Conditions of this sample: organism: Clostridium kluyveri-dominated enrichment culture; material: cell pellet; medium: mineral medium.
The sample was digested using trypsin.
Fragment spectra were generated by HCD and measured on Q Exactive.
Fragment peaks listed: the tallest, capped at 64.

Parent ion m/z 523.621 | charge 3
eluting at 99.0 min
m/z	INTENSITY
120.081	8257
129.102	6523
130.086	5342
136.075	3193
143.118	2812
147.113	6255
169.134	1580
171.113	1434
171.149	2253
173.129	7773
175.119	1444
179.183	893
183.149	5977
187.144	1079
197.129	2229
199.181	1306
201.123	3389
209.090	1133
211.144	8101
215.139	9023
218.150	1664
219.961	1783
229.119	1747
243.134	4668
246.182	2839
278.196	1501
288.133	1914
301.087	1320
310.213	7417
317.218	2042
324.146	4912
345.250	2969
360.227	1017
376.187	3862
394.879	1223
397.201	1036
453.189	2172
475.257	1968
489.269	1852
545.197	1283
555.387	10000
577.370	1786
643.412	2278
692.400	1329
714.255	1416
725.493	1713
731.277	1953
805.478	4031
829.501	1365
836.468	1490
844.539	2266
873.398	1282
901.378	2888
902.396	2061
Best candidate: WHEYDIGIPIVVK
Match confidence: 0.99
Chemical formula: C76H113N17O19; Calculated monoisotopic mass: 1567.8399 Da; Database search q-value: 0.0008; Order taken from the database: W1-H2, Y4-D5, P9-I10
Annotated peaks: {"129.102": "y1-H2O", "130.086": "y1-NH3", "136.075": "Imm-Y", "147.113": "y1", "173.129": "y3++", "246.182": "y2", "278.196": "y5++", "310.213": "int PIV", "324.146": "b2", "345.250": "y3", "453.189": "b3", "545.197": "int HEYD", "555.387": "y5", "725.493": "y7", "731.277": "b5", "901.378": "b7"}